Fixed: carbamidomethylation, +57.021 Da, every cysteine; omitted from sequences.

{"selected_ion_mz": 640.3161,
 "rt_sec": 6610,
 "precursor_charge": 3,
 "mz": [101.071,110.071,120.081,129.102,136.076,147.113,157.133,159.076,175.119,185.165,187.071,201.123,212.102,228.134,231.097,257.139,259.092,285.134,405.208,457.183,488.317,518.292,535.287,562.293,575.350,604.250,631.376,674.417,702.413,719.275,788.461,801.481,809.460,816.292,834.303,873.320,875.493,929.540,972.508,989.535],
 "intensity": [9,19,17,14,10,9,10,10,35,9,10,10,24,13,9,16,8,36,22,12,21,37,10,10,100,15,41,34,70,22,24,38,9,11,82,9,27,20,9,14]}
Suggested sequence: GENDTGSTEVQVALITER
Probability correct: 0.90
Chemical formula: C78H131N23O33 | Theoretical neutral mass: 1917.9280 Da | Error: -0.8 ppm | Share of listed intensity explained: 33% | Backbone bonds with an ion: 8 of 17
Peak assignments: immonium Q 101.07; a2 159.08; y1 175.12; b2 187.07; y3 405.21; y4 518.29; y5 631.38; y6 702.41; y7 801.48; b9-H2O 873.32; y8 929.54

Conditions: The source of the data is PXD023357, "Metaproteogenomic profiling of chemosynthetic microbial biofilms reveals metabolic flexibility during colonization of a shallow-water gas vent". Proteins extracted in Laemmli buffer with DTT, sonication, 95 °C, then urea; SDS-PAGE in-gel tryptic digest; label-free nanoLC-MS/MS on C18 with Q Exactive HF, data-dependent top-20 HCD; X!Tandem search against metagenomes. Conditions of this sample: organism: microbial mat metagenome (Epsilon- and Gammaproteobacteria); material: filamentous microbial biofilm; setting: shallow-water marine gas vent, about 3 m depth; extract: total protein, Laemmli buffer and urea, in-gel trypsin digest; method: label-free nanoLC-MS/MS, C18, Q Exactive HF, data-dependent acquisition. Proteolysis: trypsin.